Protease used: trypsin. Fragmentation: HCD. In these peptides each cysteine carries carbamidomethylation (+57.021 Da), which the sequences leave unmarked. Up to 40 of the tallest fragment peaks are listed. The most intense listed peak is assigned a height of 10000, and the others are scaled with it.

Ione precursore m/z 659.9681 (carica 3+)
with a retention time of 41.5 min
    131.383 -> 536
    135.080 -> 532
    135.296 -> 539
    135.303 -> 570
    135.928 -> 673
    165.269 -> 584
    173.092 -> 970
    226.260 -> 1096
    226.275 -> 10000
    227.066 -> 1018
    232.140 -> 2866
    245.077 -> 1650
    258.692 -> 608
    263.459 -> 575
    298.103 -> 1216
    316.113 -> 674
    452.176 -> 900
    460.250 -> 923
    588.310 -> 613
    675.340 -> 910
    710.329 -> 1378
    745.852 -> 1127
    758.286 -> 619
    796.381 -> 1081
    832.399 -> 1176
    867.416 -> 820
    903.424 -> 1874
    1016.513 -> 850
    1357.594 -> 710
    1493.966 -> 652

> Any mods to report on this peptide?
No modifications to list.

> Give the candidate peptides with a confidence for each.
EDAATACDKLNNSQIDGR (0.99)

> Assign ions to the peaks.
y2 at 232.14; y4 at 460.25; y5 at 588.31; y6 at 675.34; y8 at 903.42; y9 at 1016.51; y12^2+ at 710.33; y13^2+ at 745.85; y14^2+ at 796.38; y16^2+ at 867.42; b2 at 245.08; b3 at 316.11; b2-H2O at 227.07; b3-H2O at 298.10; internal AT at 173.09